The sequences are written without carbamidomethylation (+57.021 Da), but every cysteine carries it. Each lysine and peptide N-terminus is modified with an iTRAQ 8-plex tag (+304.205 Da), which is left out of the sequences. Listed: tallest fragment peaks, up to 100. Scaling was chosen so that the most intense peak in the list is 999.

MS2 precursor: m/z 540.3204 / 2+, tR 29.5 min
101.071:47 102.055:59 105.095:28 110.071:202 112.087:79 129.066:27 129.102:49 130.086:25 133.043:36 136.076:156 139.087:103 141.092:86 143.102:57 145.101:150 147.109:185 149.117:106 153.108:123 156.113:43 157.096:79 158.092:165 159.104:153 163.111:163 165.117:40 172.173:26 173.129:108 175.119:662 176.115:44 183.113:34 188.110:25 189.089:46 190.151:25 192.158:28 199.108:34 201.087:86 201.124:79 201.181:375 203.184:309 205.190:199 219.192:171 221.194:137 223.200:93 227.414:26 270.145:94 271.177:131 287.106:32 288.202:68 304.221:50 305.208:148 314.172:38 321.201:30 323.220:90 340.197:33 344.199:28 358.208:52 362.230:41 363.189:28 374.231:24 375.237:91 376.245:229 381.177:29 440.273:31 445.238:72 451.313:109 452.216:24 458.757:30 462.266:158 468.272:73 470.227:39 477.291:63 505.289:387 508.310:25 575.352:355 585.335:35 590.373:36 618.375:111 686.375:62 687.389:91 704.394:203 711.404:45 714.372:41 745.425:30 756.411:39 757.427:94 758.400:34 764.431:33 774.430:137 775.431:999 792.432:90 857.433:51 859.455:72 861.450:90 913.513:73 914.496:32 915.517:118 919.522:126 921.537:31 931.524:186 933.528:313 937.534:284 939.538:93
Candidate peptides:
1) AEISSIR (prob. 50%)
2) AELSSIR (prob. 50%)
Precursor neutral mass: 1078.626 Da
Explained peaks, taking the likeliest candidate:
175.119: y1
288.202: y2
375.237: y3
462.266: y4
575.352: y5
704.394: y6
376.245: b1
505.289: b2
618.375: b3
792.432: b5
158.092: y1-NH3
271.177: y2-NH3
358.208: y3-NH3
445.238: y4-NH3
686.375: y6-H2O
687.389: b4-H2O
774.430: b5-H2O
477.291: a2
590.373: a3
102.055: E immonium
112.087: R-NH3 immonium

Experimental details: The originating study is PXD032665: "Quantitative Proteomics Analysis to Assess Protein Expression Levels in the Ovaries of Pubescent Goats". Organism(s): Capra hircus. Ovarian proteins extracted, trypsin digested, iTRAQ labelled and pooled; Easy-nLC 1200 C18 nano-LC (60 min gradient) coupled to Orbitrap Exploris 480, nano-ESI positive, data-dependent acquisition with HCD. Recorded for this sample: strain: Anhui white goat; material: ovary; itraq mix: prepubertal and pubertal ovaries. The protein sample was treated with trypsin for digestion.